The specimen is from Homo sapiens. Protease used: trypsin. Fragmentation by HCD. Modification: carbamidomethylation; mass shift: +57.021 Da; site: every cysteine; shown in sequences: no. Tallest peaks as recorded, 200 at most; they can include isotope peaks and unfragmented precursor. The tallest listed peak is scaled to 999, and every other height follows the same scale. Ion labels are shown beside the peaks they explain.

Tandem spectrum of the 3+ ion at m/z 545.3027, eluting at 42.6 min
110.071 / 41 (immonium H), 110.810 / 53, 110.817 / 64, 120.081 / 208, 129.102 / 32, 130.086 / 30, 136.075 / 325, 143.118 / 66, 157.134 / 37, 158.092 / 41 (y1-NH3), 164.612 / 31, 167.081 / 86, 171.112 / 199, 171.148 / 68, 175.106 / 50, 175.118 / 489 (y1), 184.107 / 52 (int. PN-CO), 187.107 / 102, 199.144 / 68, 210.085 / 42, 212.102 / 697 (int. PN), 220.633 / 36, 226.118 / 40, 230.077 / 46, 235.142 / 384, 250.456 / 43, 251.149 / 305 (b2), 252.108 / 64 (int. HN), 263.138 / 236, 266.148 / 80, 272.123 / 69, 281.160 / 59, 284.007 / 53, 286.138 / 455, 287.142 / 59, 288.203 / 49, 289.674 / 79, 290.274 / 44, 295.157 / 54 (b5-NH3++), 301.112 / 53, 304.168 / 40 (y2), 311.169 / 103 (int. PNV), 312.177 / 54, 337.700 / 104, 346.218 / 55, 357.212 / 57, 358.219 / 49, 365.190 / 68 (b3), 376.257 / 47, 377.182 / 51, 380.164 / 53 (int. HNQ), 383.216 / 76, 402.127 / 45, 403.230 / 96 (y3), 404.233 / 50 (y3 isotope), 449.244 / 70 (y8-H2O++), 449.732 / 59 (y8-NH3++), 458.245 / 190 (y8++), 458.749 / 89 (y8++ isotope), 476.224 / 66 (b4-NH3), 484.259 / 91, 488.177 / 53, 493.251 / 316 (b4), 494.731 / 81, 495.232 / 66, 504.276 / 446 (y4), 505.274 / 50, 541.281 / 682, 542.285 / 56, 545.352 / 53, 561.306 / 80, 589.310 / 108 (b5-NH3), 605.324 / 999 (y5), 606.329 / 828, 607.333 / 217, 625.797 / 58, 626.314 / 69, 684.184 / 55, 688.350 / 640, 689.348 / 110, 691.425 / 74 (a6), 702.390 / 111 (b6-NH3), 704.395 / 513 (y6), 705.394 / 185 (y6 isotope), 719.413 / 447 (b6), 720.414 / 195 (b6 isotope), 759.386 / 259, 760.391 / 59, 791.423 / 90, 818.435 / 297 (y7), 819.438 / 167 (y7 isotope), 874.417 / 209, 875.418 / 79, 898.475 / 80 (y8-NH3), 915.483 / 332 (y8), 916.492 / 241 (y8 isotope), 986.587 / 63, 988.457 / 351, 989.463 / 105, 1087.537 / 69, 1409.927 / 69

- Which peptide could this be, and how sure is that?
  1. LHNQLLPNVTTVER	0.99

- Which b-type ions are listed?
  b2, b3, b4 and b6.

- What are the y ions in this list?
  y1, y2, y3, y4, y5, y6, y7 and y8.

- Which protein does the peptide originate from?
  Glutathione hydrolase 1 proenzyme (GGT1, P19440), residues 504 to 517; it is shared, with other genes numbering 2.

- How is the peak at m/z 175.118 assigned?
  That peak, m/z 175.118, is y1: the last residue (R), charge 1+.